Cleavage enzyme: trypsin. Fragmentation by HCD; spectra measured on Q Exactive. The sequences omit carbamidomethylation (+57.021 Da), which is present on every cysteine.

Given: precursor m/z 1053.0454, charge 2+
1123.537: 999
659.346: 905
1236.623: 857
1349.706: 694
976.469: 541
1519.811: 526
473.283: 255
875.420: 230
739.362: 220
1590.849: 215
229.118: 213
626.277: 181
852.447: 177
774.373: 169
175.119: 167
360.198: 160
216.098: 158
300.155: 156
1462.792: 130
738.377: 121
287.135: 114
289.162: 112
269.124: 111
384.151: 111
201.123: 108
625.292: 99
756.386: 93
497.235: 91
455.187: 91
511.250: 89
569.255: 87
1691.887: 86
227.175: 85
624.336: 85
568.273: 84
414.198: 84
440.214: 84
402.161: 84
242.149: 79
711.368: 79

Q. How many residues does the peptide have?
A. The peptide has 20 residues.

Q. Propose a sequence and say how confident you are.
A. LDANTAGLLLFTTDGELANR (99%)

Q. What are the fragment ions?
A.
- 175.119: y1
- 201.123: a2
- 216.098: internal-NT
- 227.175: internal-LL
- 229.118: b2
- 242.149: internal-AGL
- 269.124: internal-ANT-18
- 287.135: internal-ANT
- 289.162: y2
- 300.155: b3
- 360.198: y3
- 402.161: internal-DANT
- 414.198: b4
- 473.283: y4
- 497.235: b5-18
- 568.273: b6-18
- 569.255: b6-17
- 625.292: b7-18
- 626.277: b7-17
- 659.346: y6
- 738.377: b8-18
- 739.362: b8-17
- 756.386: b8
- 774.373: y7
- 852.447: b9-17
- 875.420: y8
- 976.469: y9
- 1123.537: y10
- 1236.623: y11
- 1349.706: y12
- 1462.792: y13
- 1519.811: y14
- 1590.849: y15
- 1691.887: y16